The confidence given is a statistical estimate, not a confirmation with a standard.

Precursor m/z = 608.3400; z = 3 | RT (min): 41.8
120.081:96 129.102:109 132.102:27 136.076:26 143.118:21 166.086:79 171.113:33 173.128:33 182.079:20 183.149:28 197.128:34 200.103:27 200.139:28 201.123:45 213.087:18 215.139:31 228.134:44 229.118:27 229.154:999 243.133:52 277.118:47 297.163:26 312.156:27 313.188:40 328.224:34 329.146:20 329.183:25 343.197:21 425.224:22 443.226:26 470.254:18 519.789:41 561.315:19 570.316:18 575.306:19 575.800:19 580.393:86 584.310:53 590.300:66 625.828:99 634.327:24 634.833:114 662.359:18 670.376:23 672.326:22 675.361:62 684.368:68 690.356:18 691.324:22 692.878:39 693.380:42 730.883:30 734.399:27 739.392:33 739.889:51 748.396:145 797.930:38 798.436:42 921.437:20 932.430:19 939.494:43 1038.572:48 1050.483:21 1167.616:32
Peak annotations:
132.10,y1
173.13,TV-CO internal
197.13,PV internal
200.14,VQ-CO internal
201.12,TV internal
228.13,VQ internal
229.12,VE internal
229.15,y2
297.16,b3-H2O
328.22,y3
329.18,TVQ internal
470.25,b9^2
519.79,b10^2
575.31,b11-H2O^2
575.80,b11-NH3^2
584.31,b11^2
625.83,b12-H2O^2
634.83,b12^2
675.36,b13-H2O^2
684.37,b13^2
739.39,b14-H2O^2
739.89,b14-NH3^2
748.40,b14^2
797.93,b15^2
798.44,b15^2 isotope
939.49,b9
1038.57,b10
1167.62,b11
Best candidate: ASRKENGPVVETVQVPL
P(correct): 99%
Other possibilities: none close
PTMs: none
Monoisotopic mass: 1821.9949 Da
Mass error: +1.8 ppm
Cleavages seen: 8 of 16
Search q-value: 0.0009
Protein: Polyribonucleotide nucleotidyltransferase 1, mitochondrial (PNPT1, Q8TCS8)
Species: Homo sapiens
Measured neutral mass: 1821.998 Da

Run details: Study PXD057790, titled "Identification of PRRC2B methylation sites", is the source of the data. Sampled organism(s): Homo sapiens. Recorded for this sample: strain: HEK 293T; extract: chymotrypsin digest. Protease for the digest: chymotrypsin. Spectra were acquired by HCD fragmentation; the instrument was Q Exactive.